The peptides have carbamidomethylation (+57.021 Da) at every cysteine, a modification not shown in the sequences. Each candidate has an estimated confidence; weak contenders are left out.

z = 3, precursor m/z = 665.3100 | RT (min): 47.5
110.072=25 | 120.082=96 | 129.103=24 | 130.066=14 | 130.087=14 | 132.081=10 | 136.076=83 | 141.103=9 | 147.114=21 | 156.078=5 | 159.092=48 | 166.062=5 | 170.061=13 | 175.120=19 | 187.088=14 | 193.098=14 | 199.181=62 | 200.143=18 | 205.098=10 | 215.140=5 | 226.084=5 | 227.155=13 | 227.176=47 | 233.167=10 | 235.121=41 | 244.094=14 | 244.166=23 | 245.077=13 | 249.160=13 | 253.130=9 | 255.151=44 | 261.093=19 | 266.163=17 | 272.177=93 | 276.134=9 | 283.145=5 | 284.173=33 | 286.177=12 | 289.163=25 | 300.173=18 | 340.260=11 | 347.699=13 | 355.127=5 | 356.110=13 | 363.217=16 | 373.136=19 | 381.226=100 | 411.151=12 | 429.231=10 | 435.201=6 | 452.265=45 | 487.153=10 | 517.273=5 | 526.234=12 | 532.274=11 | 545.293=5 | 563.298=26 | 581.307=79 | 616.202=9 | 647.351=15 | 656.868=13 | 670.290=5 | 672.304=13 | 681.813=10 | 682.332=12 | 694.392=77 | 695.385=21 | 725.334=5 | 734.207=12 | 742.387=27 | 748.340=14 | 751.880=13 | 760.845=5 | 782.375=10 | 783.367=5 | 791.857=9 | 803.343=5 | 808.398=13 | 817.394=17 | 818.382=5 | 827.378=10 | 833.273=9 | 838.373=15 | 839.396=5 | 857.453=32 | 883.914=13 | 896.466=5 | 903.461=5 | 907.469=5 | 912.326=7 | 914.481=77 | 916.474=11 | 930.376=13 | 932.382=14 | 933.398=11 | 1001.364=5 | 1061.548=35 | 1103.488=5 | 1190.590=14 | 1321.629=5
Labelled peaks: 381.23 -> y3 | 120.08 -> Imm-F | 272.18 -> a2 | 136.08 -> Imm-Y | 581.31 -> y5 | 694.39 -> y6 | 914.48 -> y8 | 159.09 -> Imm-W | 452.27 -> y4 | 235.12 -> PH internal | 1061.55 -> y9 | 284.17 -> y2 | 857.45 -> y7 | 563.30 -> y5-H2O | 110.07 -> Imm-H | 129.10 -> y1-H2O | 147.11 -> y1 | 373.14 -> QDE internal | 261.09 -> EM internal | 300.17 -> b2 | 266.16 -> y2-H2O | 363.22 -> y3-H2O | 838.37 -> y14-H2O^2 | 932.38 -> b7 | 244.09 -> QD internal | 1190.59 -> y10 | 130.09 -> y1-NH3 | 347.70 -> y6^2 | 672.30 -> b5 | 245.08 -> DE internal | 526.23 -> b4-NH3 | 205.10 -> FG internal | 429.23 -> y7^2 | 435.20 -> EAPH internal | 803.34 -> b6 | 896.47 -> y8-H2O | 1321.63 -> y11 | 355.13 -> QDE-H2O internal
Best match: WIQDEMEFGYIEAPHK selected as M+1
Conf.: probable, 85%
Lower-ranked matches: anything else - outside chance, 15%
Modifications: none
Formula: C92H129N21O27S
Calculated mass: 1991.9087 Da
Intensity explained: 60%
Observed mass: 1992.908 Da (M+1 peak)

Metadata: Organism: Homo sapiens. The protease used was trypsin. Fragmentation | HCD.